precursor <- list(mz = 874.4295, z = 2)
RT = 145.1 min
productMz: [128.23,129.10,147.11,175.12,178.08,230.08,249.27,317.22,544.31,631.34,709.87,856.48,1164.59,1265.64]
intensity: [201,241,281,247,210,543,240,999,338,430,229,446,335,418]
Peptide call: NDGPVTYQLESPQTAK
Confidence in the match: very likely
Elemental formula: C75H118N20O28; Theoretical neutral mass: 1746.8424 Da; Mass error: +1.1 ppm; Share of listed intensity explained: 50%; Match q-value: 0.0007; Neutral mass: 1746.844 Da; Order not fixed by the main ion series: N1-D2, G3-V5, Y7-E10, P12-A15
Labelled peaks:
m/z 129.10: y1-H2O+
m/z 147.11: y1+
m/z 230.08: b2+
m/z 544.31: y5+
m/z 631.34: y6+
m/z 1164.59: y10+
m/z 1265.64: y11+

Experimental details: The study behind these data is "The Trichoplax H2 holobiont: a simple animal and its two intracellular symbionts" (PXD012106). Sample source (organism): Trichoplax sp. H2. The sample: material: whole animals. Cleavage enzyme: trypsin. Instrument: Q Exactive; fragmentation: HCD.